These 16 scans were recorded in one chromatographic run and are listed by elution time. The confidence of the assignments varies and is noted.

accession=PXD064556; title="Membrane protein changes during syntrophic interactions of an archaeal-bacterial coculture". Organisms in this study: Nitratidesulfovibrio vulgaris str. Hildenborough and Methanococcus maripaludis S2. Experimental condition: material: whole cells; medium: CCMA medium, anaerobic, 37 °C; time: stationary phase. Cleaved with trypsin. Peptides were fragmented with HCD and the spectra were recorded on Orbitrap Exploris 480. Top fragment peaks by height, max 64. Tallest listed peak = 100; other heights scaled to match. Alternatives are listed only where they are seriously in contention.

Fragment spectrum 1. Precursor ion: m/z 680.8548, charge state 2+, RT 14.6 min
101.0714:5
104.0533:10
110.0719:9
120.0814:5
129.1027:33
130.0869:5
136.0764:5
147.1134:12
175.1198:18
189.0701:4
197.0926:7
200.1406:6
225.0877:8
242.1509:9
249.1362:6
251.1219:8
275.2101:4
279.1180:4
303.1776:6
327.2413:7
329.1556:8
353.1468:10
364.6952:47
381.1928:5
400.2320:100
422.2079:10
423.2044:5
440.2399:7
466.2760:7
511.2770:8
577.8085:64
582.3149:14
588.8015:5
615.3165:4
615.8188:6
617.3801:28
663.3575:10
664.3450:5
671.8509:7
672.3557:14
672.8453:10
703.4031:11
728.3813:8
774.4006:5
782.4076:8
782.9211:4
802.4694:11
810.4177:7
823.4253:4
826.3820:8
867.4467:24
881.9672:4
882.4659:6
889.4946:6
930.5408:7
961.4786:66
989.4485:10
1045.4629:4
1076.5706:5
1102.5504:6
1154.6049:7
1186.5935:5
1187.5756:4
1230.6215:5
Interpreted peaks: 175.1198 -> y1, 303.1776 -> y2, 400.2320 -> y3, 728.3813 -> y6, 364.6952 -> y6++, 422.2079 -> y7++, 242.1509 -> b3, 961.4786 -> b9, 1186.5935 -> b11, 826.3820 -> y7-NH3, 989.4485 -> y8-NH3, 615.3165 -> b6-H2O, 671.8509 -> parent-H2O++, 329.1556 -> internal N[Deamidated]GR, 101.0714 -> immonium Q, 136.0764 -> immonium Y
Putative IDs:
* IAGIYN[Deamidated]GRDPQR: 90%
Formula: C58H93N19O19 | From protein: TPR domain protein/response regulator receiver domain protein (DVU_2937, Q727B8) | Measured neutral mass: 1359.695 Da | Order not fixed by the main ion series: I1-G3, I4-Y5, G7-D9

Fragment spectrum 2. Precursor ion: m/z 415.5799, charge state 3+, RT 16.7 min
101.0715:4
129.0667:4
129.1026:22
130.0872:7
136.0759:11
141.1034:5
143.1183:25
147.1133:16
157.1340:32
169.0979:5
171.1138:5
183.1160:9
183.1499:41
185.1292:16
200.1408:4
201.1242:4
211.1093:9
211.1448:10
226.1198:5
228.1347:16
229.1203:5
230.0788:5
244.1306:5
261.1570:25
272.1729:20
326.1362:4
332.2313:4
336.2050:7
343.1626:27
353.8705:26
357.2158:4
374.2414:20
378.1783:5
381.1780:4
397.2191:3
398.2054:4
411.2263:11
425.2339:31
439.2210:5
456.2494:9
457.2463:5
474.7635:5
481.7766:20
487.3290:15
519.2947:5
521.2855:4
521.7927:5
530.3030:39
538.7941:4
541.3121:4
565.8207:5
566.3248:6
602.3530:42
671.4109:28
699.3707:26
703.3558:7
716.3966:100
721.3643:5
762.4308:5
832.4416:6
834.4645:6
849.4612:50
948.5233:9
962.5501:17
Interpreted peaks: 147.1133 -> y1, 519.2947 -> y4, 762.4308 -> y6, 849.4612 -> y7, 425.2339 -> y7++, 962.5501 -> y8, 481.7766 -> y8++, 530.3030 -> y9++, 353.8705 -> y9+++, 565.8207 -> y10++, 185.1292 -> b2, 129.1026 -> y1-H2O, 130.0872 -> y1-NH3, 832.4416 -> y7-NH3, 521.7927 -> y9-NH3++, 157.1340 -> a2, 541.3121 -> internal PISSR, 101.0715 -> immonium Q, 566.3248 -> y10++ isotope
Putative IDs:
* IAPISSRPFQK via the M+1 peak: 99%
Formula: C57H94N16O15 | From protein: Glutamate synthase large subunit archaeal subunit 3 (MMP0082, Q6M136) | Measured neutral mass: 1243.718 Da (M+1 peak) | Order not fixed by the main ion series: S6-R7, P8-Q10

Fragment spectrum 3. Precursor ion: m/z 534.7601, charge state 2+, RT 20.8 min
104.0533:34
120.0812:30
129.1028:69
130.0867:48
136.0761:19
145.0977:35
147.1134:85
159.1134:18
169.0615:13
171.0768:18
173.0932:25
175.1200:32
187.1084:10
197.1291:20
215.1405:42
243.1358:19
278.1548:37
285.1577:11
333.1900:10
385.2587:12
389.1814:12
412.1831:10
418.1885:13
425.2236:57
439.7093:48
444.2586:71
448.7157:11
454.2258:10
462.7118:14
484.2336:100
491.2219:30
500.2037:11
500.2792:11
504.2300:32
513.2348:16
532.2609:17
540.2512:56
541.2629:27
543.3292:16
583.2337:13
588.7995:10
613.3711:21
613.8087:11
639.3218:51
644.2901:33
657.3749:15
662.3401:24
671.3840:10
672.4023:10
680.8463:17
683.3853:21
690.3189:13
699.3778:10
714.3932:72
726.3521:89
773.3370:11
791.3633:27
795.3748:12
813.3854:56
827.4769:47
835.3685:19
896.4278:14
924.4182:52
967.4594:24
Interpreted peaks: 147.1134 -> y1, 278.1548 -> y2, 425.2236 -> y3, 540.2512 -> y4, 639.3218 -> y5, 726.3521 -> y6, 813.3854 -> y7, 896.4278 -> y8, 448.7157 -> y8++, 967.4594 -> y9, 484.2336 -> y9++, 173.0932 -> b2, 644.2901 -> b7, 791.3633 -> b8, 129.1028 -> y1-H2O, 130.0867 -> y1-NH3, 795.3748 -> y7-H2O, 439.7093 -> y8-H2O++, 412.1831 -> b5-H2O, 145.0977 -> a2, 159.1134 -> internal SV-CO, 171.0768 -> internal T[Dehydrated]S, 187.1084 -> internal SV, 104.0533 -> immonium M, 120.0812 -> immonium F
Putative IDs:
* TAT[Dehydrated]SSVDFMK: 85%
* another sequence or form: 15%
Formula: C46H73N11O16S | From protein: Glutamine ABC transporter, periplasmic glutamine-binding protein (glnH, Q72FV6) | Measured neutral mass: 1067.506 Da | Order not fixed by the main ion series: none

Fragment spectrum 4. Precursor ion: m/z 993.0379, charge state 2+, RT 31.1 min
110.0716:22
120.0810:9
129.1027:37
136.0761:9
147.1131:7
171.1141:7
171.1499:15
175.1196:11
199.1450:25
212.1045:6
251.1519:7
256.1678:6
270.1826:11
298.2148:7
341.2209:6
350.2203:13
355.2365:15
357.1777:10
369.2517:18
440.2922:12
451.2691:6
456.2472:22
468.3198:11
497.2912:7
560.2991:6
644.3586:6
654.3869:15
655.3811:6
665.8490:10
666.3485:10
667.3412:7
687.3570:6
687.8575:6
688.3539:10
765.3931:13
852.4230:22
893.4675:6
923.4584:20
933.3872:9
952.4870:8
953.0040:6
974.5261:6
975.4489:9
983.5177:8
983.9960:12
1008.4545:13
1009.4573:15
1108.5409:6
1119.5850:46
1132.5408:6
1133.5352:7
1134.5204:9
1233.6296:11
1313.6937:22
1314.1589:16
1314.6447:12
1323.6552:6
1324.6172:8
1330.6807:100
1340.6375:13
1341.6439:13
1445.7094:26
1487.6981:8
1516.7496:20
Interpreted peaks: 175.1196 -> y1, 451.2691 -> y3, 765.3931 -> y7, 852.4230 -> y8, 923.4584 -> y9, 1119.5850 -> y11, 560.2991 -> y11++, 1233.6296 -> y12, 1330.6807 -> y13, 665.8490 -> y13++, 1445.7094 -> y14, 1516.7496 -> y15, 893.4675 -> y18++, 199.1450 -> b2, 298.2148 -> b3, 355.2365 -> b4, 468.3198 -> b5, 654.3869 -> b7, 171.1499 -> a2, 171.1141 -> internal GL, 212.1045 -> internal PN, 256.1678 -> internal VVG, 270.1826 -> internal VGL, 341.2209 -> internal VGLA, 357.1777 -> internal GLAD, 369.2517 -> internal VVGL, 136.0761 -> immonium Y, 666.3485 -> y13++ isotope
Putative IDs:
* VVVGLADPNPVASGGAEYLR via the M+1 peak: 99%
Formula: C88H142N24O28 | From protein: Riboflavin biosynthesis protein RibD (ribD, Q72CT2) | Measured neutral mass: 1984.061 Da (M+1 peak) | Order not fixed by the main ion series: P10-V11, G14-E17, Y18-L19

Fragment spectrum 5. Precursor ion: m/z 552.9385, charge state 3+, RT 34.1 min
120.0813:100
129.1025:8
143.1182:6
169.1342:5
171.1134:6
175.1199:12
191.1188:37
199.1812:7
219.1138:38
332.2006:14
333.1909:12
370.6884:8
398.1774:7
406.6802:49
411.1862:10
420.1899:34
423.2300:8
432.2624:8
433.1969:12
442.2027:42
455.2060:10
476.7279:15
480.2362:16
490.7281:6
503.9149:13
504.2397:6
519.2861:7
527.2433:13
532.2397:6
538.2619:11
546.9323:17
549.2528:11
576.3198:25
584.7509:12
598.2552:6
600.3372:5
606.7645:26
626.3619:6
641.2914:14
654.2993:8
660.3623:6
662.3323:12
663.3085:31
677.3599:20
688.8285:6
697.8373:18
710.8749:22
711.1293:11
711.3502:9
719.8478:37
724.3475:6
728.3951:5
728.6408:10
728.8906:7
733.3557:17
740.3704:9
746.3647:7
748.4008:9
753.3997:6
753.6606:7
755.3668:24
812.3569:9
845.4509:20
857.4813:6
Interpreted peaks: 175.1199 -> y1, 333.1909 -> y3, 432.2624 -> y4, 519.2861 -> y5, 576.3198 -> y6, 677.3599 -> y7, 748.4008 -> y8, 845.4509 -> y9, 423.2300 -> y9++, 549.2528 -> y11++, 606.7645 -> y12++, 663.3085 -> y13++, 719.8478 -> y14++, 480.2362 -> y14+++, 755.3668 -> y15++, 503.9149 -> y15+++, 219.1138 -> b2, 332.2006 -> b3, 812.3569 -> b7, 598.2552 -> y12-NH3++, 654.2993 -> y13-H2O++, 746.3647 -> y15-H2O++, 191.1188 -> a2, 546.9323 -> parent-H2O+++, 120.0813 -> immonium F
Putative IDs:
* FALIDVDPATGSVTGR, carrying a calcium ion in place of two protons (+37.947 Da) at an undetermined site: 90%
From protein: Iron-sulfur cluster carrier protein (DVU_2109, Q72A88) | Measured neutral mass: 1655.794 Da

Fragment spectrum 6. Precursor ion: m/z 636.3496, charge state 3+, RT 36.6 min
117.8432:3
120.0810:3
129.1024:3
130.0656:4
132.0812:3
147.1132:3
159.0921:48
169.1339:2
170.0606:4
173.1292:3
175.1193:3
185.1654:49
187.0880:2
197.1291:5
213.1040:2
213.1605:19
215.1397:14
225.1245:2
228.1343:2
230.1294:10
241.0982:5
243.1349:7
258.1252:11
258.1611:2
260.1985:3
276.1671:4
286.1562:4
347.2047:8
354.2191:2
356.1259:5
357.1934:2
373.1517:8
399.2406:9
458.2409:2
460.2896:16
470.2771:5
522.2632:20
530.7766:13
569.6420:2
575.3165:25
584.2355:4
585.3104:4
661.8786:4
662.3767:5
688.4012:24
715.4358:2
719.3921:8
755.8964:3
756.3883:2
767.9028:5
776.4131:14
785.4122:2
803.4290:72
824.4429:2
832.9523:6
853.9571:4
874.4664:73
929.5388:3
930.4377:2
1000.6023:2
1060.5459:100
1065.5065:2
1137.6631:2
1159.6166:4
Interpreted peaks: 147.1132 -> y1, 260.1985 -> y2, 715.4358 -> y6, 1000.6023 -> y9, 1137.6631 -> y10, 661.8786 -> y12++, 719.3921 -> y13++, 776.4131 -> y14++, 832.9523 -> y15++, 243.1349 -> b2, 129.1024 -> y1-H2O, 767.9028 -> y14-NH3++, 824.4429 -> y15-NH3++, 225.1245 -> b2-H2O, 215.1397 -> a2, 662.3767 -> y12++ isotope
Putative IDs:
* ELINN[Deamidated]GQHATLLDNILK: 85%
* another sequence or form: 15%
Formula: C83H139N23O28 | From protein: Phosphate acetyltransferase (pta, Q726S7) | Measured neutral mass: 1906.027 Da | Order not fixed by the main ion series: E1-L2, G6-Q7, A9-L11, L12-I15

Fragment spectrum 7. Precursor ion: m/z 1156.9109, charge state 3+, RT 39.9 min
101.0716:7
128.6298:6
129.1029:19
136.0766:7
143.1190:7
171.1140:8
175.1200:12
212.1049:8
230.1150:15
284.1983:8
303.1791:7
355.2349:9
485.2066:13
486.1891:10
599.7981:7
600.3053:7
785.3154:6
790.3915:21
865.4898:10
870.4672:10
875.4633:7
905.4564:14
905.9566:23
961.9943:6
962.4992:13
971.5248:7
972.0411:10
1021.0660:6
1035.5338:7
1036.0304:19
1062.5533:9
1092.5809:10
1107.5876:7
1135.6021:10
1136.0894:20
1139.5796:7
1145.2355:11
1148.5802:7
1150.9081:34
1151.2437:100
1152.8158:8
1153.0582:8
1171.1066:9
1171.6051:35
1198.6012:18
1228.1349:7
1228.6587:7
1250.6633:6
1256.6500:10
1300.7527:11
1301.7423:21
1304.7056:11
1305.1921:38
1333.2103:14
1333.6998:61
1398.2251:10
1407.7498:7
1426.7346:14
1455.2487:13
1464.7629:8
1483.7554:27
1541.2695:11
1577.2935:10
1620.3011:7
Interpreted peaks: none
Putative IDs: unknown
Measured neutral mass: 3467.711 Da

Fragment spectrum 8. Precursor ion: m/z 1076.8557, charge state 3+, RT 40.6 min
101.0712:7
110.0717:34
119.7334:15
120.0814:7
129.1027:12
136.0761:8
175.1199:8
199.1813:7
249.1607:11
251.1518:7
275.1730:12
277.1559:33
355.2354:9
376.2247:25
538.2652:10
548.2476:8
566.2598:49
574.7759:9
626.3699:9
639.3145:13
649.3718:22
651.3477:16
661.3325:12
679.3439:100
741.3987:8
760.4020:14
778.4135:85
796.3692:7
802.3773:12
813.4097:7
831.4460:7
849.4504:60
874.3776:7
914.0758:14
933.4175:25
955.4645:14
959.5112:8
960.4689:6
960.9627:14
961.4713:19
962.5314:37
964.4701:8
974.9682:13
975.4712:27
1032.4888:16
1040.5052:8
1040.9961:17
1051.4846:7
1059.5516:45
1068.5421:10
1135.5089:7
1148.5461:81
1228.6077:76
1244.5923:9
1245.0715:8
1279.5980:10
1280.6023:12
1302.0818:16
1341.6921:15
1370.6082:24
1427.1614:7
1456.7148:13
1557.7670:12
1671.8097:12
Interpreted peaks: 275.1730 -> y3, 1051.4846 -> y10, 1148.5461 -> y11, 574.7759 -> y11++, 1279.5980 -> y12, 277.1559 -> b2, 376.2247 -> b3, 626.3699 -> b5, 741.3987 -> b6, 959.5112 -> b8, 974.9682 -> b17++, 129.1027 -> y1-H2O, 566.2598 -> y11-NH3++, 249.1607 -> a2, 101.0712 -> immonium Q, 110.0717 -> immonium H, 120.0814 -> immonium F, 136.0761 -> immonium Y, 975.4712 -> b17++ isotope, 1280.6023 -> y12 isotope
Putative IDs:
* IYVIHDFAYADLAFDGHMPPSFMQADGAK via the M+1 peak: 90%
Formula: C149H211N35O42S2 | From protein: Aminotransferase (DVU_0891, Q72DN8) | Measured neutral mass: 3227.545 Da (M+1 peak) | Order not fixed by the main ion series: I1-Y2, I4-H5, F7-A8, Y9-H17, P20-D26, G27-K29

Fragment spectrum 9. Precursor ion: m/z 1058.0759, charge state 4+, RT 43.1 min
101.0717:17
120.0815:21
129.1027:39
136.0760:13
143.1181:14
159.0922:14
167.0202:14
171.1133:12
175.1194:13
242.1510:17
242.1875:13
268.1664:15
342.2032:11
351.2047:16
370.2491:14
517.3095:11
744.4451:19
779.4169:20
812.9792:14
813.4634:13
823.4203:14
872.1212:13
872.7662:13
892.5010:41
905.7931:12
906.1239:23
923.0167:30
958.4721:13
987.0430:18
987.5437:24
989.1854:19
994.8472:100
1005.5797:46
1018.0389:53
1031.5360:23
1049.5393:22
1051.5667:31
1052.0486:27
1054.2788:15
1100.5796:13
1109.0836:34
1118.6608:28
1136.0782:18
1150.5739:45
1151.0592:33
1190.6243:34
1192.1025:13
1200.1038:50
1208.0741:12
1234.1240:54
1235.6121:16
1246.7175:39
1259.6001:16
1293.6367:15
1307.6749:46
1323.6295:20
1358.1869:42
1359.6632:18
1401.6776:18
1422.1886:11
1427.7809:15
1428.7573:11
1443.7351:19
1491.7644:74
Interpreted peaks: 175.1194 -> y1, 744.4451 -> y14++, 812.9792 -> y15++, 923.0167 -> y17++, 987.0430 -> y18++, 1051.5667 -> y19++, 1109.0836 -> y20++, 1190.6243 -> y21++, 1234.1240 -> y22++, 1307.6749 -> y23++, 872.1212 -> y23+++, 1358.1869 -> y24++, 905.7931 -> y24+++, 1491.7644 -> y27++, 994.8472 -> y27+++, 242.1875 -> b2, 370.2491 -> b3, 517.3095 -> b4, 779.4169 -> b6, 892.5010 -> b7, 1005.5797 -> b8, 1118.6608 -> b9, 1246.7175 -> b10, 1100.5796 -> y20-NH3++, 1293.6367 -> b22-H2O++, 143.1181 -> internal GL-CO, 171.1133 -> internal GL, 242.1510 -> internal IQ, 268.1664 -> internal PGL, 342.2032 -> internal DII, 101.0717 -> immonium Q, 120.0815 -> immonium F, 136.0760 -> immonium Y, 906.1239 -> y24+++ isotope, 987.5437 -> y18++ isotope
Putative IDs:
* LKQFFDIIIQPGLTFSYDEQGYHGLVTGRPVLVSYAR via the M+1 peak: 98%
Formula: C198H299N49O54 | From protein: FMN-dependent NADH:quinone oxidoreductase (azoR, Q728Q5) | Measured neutral mass: 4228.274 Da (M+1 peak) | Order not fixed by the main ion series: L1-K2, F5-D6, P11-L13, G21-Y22, G24-A36

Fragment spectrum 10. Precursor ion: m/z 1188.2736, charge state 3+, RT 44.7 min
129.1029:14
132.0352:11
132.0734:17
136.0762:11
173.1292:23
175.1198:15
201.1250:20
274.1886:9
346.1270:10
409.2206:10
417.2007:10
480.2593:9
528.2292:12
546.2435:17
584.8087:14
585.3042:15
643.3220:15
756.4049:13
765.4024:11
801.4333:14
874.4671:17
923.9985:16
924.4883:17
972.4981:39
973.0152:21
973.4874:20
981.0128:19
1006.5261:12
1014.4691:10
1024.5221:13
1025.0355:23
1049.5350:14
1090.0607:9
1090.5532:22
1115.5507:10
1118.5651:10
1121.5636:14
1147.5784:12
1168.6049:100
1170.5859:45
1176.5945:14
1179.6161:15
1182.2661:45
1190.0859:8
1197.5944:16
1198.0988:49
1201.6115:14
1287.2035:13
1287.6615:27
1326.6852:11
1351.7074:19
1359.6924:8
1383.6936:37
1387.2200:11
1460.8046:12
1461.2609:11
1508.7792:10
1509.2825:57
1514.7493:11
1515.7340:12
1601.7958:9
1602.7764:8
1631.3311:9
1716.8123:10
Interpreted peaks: 175.1198 -> y1, 409.2206 -> y3, 480.2593 -> y4, 643.3220 -> y5, 756.4049 -> y6, 1168.6049 -> y10, 584.8087 -> y10++, 1326.6852 -> y12, 1383.6936 -> y13, 1514.7493 -> y14, 1601.7958 -> y15, 1716.8123 -> y16, 1201.6115 -> y22++, 1287.6615 -> y24++, 1351.7074 -> y25++, 1387.2200 -> y26++, 1509.2825 -> y28++, 1631.3311 -> y30++, 1121.5636 -> y31+++, 201.1250 -> b2, 417.2007 -> b4, 546.2435 -> b5, 765.4024 -> b14++, 874.4671 -> b16++, 923.9985 -> b17++, 1025.0355 -> b19++, 1090.5532 -> b20++, 1147.5784 -> b22++, 1198.0988 -> b23++, 528.2292 -> b5-H2O, 972.4981 -> b18-H2O++, 973.0152 -> b18-NH3++, 173.1292 -> a2, 1182.2661 -> parent-H2O+++, 346.1270 -> internal TDE, 136.0762 -> immonium Y
Putative IDs:
* SLTDEPFAKGDRVIAFVN[Deamidated]SMGGTPVSELYAAYR: 65%
* another sequence or form: 35%
Measured neutral mass: 3561.799 Da

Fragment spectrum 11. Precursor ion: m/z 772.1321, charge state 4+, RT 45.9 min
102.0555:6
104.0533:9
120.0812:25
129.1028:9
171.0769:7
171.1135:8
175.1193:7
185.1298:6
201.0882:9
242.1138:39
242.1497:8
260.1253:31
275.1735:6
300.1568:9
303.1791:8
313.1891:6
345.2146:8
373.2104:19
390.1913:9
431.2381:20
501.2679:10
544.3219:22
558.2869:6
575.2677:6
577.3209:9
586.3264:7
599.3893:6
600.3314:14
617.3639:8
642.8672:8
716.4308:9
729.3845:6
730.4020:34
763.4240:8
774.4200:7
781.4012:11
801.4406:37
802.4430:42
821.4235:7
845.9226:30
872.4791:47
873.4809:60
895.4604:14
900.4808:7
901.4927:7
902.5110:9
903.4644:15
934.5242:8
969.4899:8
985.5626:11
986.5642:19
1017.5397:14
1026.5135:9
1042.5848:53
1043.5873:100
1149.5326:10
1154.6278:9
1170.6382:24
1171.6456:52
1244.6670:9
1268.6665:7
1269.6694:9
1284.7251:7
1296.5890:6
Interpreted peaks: 275.1735 -> y3, 600.3314 -> y6, 729.3845 -> y7, 781.4012 -> y14++, 845.9226 -> y15++, 895.4604 -> y16++, 1026.5135 -> y18++, 774.4200 -> b7, 903.4644 -> b8, 1149.5326 -> b10, 575.2677 -> b10++, 1296.5890 -> b11, 129.1028 -> y1-H2O, 102.0555 -> immonium E, 104.0533 -> immonium M, 120.0812 -> immonium F
Putative IDs:
* TVHPPLEEMDFVEDYARDLVEPLN[Deamidated]GAK: 85%
* another sequence or form: 15%
Formula: C137H209N33O46S | From protein: Methyl-coenzyme M reductase subunit gamma (mcrG, Q6LWZ6) | Measured neutral mass: 3084.499 Da | Order not fixed by the main ion series: T1-E7, D14-V20, P22-N24, G25-K27

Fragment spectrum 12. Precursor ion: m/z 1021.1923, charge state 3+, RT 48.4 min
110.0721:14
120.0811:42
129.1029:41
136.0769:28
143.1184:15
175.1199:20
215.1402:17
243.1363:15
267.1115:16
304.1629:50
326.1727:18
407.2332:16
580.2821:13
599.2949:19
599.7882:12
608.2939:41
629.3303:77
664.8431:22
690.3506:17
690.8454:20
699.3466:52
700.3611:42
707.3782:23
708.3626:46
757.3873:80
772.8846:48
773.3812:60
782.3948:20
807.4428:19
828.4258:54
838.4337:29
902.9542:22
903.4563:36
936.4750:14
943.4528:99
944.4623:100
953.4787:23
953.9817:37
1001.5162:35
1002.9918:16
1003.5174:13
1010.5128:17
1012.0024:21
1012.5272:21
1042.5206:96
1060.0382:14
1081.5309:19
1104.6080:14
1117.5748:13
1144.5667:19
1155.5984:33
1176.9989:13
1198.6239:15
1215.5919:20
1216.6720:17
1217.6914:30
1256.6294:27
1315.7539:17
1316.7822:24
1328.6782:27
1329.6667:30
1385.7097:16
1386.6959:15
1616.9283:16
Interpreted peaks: 175.1199 -> y1, 304.1629 -> y2, 629.3303 -> y5, 700.3611 -> y6, 757.3873 -> y7, 828.4258 -> y8, 943.4528 -> y9, 1042.5206 -> y10, 1155.5984 -> y11, 1385.7097 -> y13, 267.1115 -> b2, 580.2821 -> b5, 944.4623 -> b8, 1144.5667 -> b10, 1215.5919 -> b11, 608.2939 -> b11++, 1328.6782 -> b12, 664.8431 -> b12++, 708.3626 -> b13++, 838.4337 -> b15++, 902.9542 -> b16++, 953.4787 -> b17++, 599.2949 -> b11-H2O++, 599.7882 -> b11-NH3++, 699.3466 -> b13-H2O++, 772.8846 -> b14-H2O++, 773.3812 -> b14-NH3++, 1001.5162 -> b18-NH3++, 1256.6294 -> b24-NH3++, 215.1402 -> internal TL, 243.1363 -> internal LE, 326.1727 -> internal PLD, 110.0721 -> immonium H, 120.0811 -> immonium F, 903.4563 -> b16++ isotope, 953.9817 -> b17++ isotope
Putative IDs:
* EHLEAINHAEAISFLETLVDAGAPLDER via the M+1 peak: 99%
Formula: C134H210N36O46 | From protein: Fic family protein (DVU_2042, Q72AF3) | Measured neutral mass: 3060.555 Da (M+1 peak) | Order not fixed by the main ion series: E1-H2, L3-A5, I6-H8, A9-E10, F14-L15, P24-D26

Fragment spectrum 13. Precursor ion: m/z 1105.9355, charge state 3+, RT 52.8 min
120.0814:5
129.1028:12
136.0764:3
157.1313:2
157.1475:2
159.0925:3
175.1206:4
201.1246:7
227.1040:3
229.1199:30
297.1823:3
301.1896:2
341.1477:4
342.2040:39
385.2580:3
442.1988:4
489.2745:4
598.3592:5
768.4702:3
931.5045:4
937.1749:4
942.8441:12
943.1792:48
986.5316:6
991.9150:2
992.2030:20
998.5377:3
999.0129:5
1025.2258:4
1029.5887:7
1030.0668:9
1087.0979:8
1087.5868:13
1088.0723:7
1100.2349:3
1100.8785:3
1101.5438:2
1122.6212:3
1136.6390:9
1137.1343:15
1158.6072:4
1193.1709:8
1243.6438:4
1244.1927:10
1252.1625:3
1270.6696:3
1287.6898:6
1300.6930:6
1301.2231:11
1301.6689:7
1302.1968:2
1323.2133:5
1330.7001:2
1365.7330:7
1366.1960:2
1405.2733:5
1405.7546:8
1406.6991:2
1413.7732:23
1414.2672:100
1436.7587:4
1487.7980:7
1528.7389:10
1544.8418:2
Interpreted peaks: 175.1206 -> y1, 1030.0668 -> y18++, 1087.5868 -> y19++, 1137.1343 -> y20++, 1244.1927 -> y22++, 1301.2231 -> y23++, 1365.7330 -> y24++, 1414.2672 -> y25++, 1487.7980 -> y26++, 992.2030 -> y26+++, 229.1199 -> b2, 342.2040 -> b3, 489.2745 -> b4, 1287.6898 -> y11-NH3, 1405.2733 -> y25-H2O++, 1405.7546 -> y25-NH3++, 201.1246 -> a2, 227.1040 -> internal PE, 341.1477 -> internal PEN, 442.1988 -> internal PENT, 120.0814 -> immonium F
Putative IDs:
* DLLFPENTLVDEN[Deamidated]VAKVLVEREVSSVMIR: 60%
* DLLFPEN[Deamidated]TLVDENVAKVLVEREVSSVMIR: 25%
From protein: DNA-directed RNA polymerase subunit beta' (rpoC, Q727C6) | Measured neutral mass: 3314.785 Da

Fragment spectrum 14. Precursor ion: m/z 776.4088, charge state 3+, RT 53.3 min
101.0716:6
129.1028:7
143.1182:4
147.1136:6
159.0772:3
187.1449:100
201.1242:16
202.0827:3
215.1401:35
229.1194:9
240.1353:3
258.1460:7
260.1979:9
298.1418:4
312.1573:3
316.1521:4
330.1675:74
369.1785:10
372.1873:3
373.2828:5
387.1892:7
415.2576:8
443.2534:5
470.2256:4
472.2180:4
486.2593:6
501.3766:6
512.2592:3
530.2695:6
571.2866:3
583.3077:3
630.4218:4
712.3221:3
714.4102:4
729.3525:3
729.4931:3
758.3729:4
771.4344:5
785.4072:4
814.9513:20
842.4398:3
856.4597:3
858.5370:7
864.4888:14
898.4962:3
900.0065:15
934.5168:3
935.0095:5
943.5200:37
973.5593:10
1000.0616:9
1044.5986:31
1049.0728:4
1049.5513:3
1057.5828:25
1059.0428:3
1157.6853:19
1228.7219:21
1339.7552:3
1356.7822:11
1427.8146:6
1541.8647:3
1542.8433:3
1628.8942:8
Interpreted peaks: 147.1136 -> y1, 260.1979 -> y2, 373.2828 -> y3, 187.1449 -> y3++, 842.4398 -> y14++, 229.1194 -> b2, 330.1675 -> b3, 387.1892 -> b7++, 129.1028 -> y1-H2O, 312.1573 -> b3-H2O, 201.1242 -> a2, 298.1418 -> internal VTD-H2O, 316.1521 -> internal VTD
Putative IDs:
* Q[Deamidated]VTDKAELGKLM[Oxidation]NENHELLK: 45%
* another sequence or form: 55%
Measured neutral mass: 2326.205 Da

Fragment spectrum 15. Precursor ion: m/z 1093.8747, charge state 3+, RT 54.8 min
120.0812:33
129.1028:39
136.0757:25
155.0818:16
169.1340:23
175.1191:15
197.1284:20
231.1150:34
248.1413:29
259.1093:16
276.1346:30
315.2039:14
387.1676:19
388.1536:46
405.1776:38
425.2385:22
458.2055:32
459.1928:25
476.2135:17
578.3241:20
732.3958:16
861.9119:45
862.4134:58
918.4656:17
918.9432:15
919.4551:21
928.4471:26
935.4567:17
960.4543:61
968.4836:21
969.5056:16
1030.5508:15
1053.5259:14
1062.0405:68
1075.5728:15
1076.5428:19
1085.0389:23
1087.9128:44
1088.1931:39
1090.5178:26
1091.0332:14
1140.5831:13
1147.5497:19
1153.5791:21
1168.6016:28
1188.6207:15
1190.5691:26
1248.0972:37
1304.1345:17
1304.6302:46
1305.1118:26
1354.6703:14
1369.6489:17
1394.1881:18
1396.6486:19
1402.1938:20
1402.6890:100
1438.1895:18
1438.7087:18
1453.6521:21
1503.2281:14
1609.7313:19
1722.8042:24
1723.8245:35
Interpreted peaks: 919.4551 -> y7, 1153.5791 -> y9, 1369.6489 -> y11, 1723.8245 -> y15, 862.4134 -> y15++, 918.9432 -> y16++, 1090.5178 -> y19++, 1190.5691 -> y21++, 1248.0972 -> y22++, 1304.6302 -> y23++, 1402.6890 -> y25++, 1438.1895 -> y26++, 276.1346 -> b2, 405.1776 -> b3, 476.2135 -> b4, 129.1028 -> y1-H2O, 1609.7313 -> y14-NH3, 1394.1881 -> y25-NH3++, 259.1093 -> b2-NH3, 387.1676 -> b3-H2O, 388.1536 -> b3-NH3, 458.2055 -> b4-H2O, 459.1928 -> b4-NH3, 248.1413 -> a2, 1088.1931 -> parent-NH3+++, 155.0818 -> internal PG, 169.1340 -> internal PV-CO, 197.1284 -> internal PV, 425.2385 -> internal PVLD, 120.0812 -> immonium F
Putative IDs:
* QFEAPVLDSLLDDLPGAETDSFWN[Deamidated]SLRDK: 50%
* another sequence or form: 50%
Measured neutral mass: 3278.602 Da

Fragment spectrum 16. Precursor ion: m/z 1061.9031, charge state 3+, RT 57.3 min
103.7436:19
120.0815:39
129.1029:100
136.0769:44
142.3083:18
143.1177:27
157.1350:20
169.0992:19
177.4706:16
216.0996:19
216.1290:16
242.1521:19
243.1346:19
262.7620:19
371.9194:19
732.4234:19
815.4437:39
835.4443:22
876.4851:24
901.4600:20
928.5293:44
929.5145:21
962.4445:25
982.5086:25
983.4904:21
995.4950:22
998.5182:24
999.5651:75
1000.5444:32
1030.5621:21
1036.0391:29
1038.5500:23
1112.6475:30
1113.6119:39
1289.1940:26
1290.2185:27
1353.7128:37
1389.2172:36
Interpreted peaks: 815.4437 -> y8, 928.5293 -> y9, 999.5651 -> y10, 1112.6475 -> y11, 901.4600 -> b9, 1113.6119 -> b11, 982.5086 -> b10-H2O, 983.4904 -> b10-NH3
Putative IDs:
* AEGIGQIMTVISDIADQTNLLALNAAIEAAR via the M+1 peak: 55%
* another sequence or form: 45%
Measured neutral mass: 3182.687 Da (M+1 peak)